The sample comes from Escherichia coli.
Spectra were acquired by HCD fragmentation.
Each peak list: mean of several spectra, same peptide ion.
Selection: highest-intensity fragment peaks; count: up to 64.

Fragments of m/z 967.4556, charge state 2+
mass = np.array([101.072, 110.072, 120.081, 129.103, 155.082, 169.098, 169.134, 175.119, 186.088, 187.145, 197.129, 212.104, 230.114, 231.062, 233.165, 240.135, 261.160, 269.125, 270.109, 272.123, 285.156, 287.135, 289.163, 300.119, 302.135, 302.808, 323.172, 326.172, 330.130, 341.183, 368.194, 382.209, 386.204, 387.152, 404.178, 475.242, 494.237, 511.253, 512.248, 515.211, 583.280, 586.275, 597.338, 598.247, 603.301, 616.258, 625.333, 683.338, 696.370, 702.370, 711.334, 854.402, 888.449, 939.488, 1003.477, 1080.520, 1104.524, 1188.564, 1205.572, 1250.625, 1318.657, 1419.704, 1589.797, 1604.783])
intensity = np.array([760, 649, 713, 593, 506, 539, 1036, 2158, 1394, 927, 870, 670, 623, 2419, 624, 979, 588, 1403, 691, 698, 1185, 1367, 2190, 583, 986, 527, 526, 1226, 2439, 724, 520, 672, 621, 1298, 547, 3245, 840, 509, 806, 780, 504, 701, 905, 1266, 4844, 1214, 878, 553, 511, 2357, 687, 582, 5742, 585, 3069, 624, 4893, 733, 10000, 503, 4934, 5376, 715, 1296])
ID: DDVGQTLTTDWVQWNR
Confidence: 0.99
Also possible: n/a
Molecular formula: C84H124N24O29
Theoretical neutral mass: 1932.8966 Da
Share of listed intensity explained: 75%
Backbone bonds with an ion: 14 of 15
Order taken from the database: none
What each peak is: y1 +R = 175.12 | y2 +N = 289.16 | y3 +W = 475.24 | y4 +Q = 603.30 | y5 +V = 702.37 | y6 +W = 888.45 | y7 +D = 1003.48 | y8 +T = 1104.52 | y9 +T = 1205.57 | y10 +L = 1318.66 | y11 +T = 1419.70 | y13 +GQ = 1604.78 | b2 +DD = 231.06 | b3 +V = 330.13 | b4 +G = 387.15 | b5 +Q = 515.21 | b6 +T = 616.26 | y4-NH3 = 586.28 | b6-H2O = 598.25 | b7-H2O = 711.33 | a3 = 302.14 | internal-GQ = 186.09 | internal-QT-H2O = 212.10 | internal-QT = 230.11 | internal-GQT-H2O = 269.13 | internal-DVG = 272.12 | internal-VGQ = 285.16 | internal-GQT = 287.14 | internal-VGQT = 386.20 | imm Q = 101.07